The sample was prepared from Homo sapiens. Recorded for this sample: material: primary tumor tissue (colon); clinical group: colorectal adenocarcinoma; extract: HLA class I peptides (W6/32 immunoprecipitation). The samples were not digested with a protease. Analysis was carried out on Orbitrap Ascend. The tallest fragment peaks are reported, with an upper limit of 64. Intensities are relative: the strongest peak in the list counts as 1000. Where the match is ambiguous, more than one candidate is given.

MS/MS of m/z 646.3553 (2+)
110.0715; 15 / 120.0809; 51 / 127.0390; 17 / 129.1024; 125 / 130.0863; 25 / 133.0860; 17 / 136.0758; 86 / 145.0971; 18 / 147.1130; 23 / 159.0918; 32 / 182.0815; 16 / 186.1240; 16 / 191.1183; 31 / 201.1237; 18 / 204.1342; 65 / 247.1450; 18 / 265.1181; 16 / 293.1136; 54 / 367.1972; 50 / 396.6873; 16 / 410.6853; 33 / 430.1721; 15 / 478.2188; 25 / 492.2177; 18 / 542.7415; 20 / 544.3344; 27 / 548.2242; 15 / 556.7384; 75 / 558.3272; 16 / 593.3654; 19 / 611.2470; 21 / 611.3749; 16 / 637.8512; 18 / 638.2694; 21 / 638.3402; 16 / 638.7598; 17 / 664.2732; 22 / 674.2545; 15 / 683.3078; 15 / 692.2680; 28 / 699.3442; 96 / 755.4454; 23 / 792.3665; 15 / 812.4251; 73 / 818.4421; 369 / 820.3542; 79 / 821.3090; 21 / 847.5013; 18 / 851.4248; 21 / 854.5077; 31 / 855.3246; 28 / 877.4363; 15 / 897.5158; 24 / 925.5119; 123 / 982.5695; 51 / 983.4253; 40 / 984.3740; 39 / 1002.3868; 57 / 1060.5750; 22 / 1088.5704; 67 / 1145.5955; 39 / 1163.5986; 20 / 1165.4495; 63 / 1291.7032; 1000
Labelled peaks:
147.1130: y1 +K
204.1342: y2 +G
367.1972: y3 +Y
593.3654: y5 +LL
699.3442: b6
812.4251: b7 +L
925.5119: b8 +L
1088.5704: b9 +Y
1145.5955: b10 +G
129.1024: y1-H2O
130.0863: y1-NH3
186.1240: y2-H2O
897.5158: a8
1060.5750: a9
1291.7032: prec
136.0758: imm Y
Proposed peptide: RVQAEDLLYGK (firm, 99%)
Calculated monoisotopic mass: 1290.6932 Da | Intensity explained: 53% | Bonds covered: 5 of 10 | Source protein: Phosphatidylinositol 3-kinase regulatory subunit gamma (PIK3R3, Q92569) | Taxon: Homo sapiens | Measured neutral mass: 1290.696 Da | Residues the ladder does not order: R1-D6
Probably co-isolated: KYFDEHYEY [z=2] - y1 182.0815, y4 611.2470, b5 683.3078, b7 983.4253, y7 1002.3868, y8 1165.4495